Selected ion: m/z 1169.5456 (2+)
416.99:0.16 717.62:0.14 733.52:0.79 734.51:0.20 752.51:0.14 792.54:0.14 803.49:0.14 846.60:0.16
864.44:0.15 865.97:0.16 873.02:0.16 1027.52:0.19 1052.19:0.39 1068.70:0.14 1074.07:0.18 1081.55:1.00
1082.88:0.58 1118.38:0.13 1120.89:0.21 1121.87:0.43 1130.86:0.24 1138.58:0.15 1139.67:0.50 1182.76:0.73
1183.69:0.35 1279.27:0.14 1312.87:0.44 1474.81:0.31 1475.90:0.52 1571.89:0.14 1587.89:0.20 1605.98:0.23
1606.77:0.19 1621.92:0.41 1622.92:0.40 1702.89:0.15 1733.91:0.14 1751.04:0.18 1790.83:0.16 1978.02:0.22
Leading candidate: TTGNNTKFYETPNHPFQGER
Assignment confidence: firm
Modified residues: none
Elemental formula: C102H148N30O34
Theoretical neutral mass: 2337.0774 Da
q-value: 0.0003
From protein: Small ribosomal subunit protein uS4 (rps4, A0A558G966)
Taxon: Haloferax volcanii
Observed mass: 2337.077 Da
Residues whose order the peaks leave open: G3-K7, P12-H14, F16-Q17, G18-E19
Assignments:
733.52 y6
1081.55 y9
1182.76 y10
1474.81 y12
1621.92 y13
1068.70 y18(2+)
717.62 b7
864.44 b8
1027.52 b9
1605.98 b14
803.49 b14(2+)
1702.89 b15
1978.02 b17
1082.88 b19(2+)
846.60 b8-H2O
1138.58 b10-H2O
1139.67 b10-NH3
1587.89 b14-H2O
734.51 y6 isotope
1183.69 y10 isotope
1622.92 y13 isotope

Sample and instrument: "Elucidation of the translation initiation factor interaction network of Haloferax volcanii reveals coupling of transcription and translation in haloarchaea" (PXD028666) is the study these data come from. Sampled organism(s): Haloferax volcanii. The sample: material: cytoplasmic extract, nickel affinity eluate; extract: His6-tag co-affinity isolation, tryptic digest. Digestion enzyme: trypsin. How were the spectra acquired? On LTQ Orbitrap Velos, using CID. Fragment masses are of low resolution, good to about 0.5 m/z.